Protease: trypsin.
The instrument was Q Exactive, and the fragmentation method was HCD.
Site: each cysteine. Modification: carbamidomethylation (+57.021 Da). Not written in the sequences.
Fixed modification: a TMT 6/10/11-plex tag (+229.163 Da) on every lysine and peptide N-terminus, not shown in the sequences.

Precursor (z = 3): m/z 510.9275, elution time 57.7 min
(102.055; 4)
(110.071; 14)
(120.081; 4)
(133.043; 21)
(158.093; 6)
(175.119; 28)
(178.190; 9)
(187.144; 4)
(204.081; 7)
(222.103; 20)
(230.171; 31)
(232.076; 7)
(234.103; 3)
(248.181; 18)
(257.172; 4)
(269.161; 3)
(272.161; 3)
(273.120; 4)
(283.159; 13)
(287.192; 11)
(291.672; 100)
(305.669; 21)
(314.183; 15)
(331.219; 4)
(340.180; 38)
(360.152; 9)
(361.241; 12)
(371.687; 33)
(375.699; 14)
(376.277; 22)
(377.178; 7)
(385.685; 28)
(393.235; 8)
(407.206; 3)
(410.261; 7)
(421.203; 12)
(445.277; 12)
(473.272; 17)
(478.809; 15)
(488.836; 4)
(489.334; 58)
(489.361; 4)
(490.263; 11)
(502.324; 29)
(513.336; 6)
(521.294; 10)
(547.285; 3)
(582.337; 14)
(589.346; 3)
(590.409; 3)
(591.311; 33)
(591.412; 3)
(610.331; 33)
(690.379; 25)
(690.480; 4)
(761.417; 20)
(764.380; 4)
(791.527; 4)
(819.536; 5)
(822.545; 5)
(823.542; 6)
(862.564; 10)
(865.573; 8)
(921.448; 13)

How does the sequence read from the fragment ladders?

The precursor appears at m/z 510.9275 with charge 3+; its neutral mass is 1529.761 Da.

y series from the C-terminal end, starting value H2O + H+ (19.018):
y1 175.119: +156.101 = R
y3 377.178: +202.059 = a gap that could be A + M, or D + S
y4 490.263: +113.085 = L/I
y5 591.311: +101.048 = T
y6 690.379: +99.068 = V
y7 761.417: +71.038 = A
y8 921.448: +160.031 = C(+57.02)
What remains between the final y ion and the whole peptide (MH+)? 609.32 = a gap that this step does not resolve

The b-ion series, read from the N-terminus, with a start of 1.007 (one proton):
b1 287.192: +286.185 = G with the terminal +229.16
b2 473.272: +186.080 = W
b3 610.331: +137.059 = H

What the steps support is GWHCAVTL[202.059]R; they leave the rest open. L is written for L/I.

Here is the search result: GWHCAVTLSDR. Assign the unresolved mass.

202.059 Da is SD, whose residues add up to 202.059.
Total: 1529.761 Da calculated, 1529.761 Da from the precursor.

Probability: 0.99
Assigned peaks: y1+ = 175.12; y3+ = 377.18; y4+ = 490.26; y5+ = 591.31; y6+ = 690.38; y7+ = 761.42; y8+ = 921.45; b1+ = 287.19; b2+ = 473.27; b3+ = 610.33; b3++ = 305.67; b4++ = 385.69; b5++ = 421.20; y1-NH3+ = 158.09; y2-NH3+ = 273.12; y3-NH3+ = 360.15; a2+ = 445.28; a3+ = 582.34; int. AVT = 272.16; Imm-H = 110.07; Imm-C(cam) = 133.04; intact tag = 230.17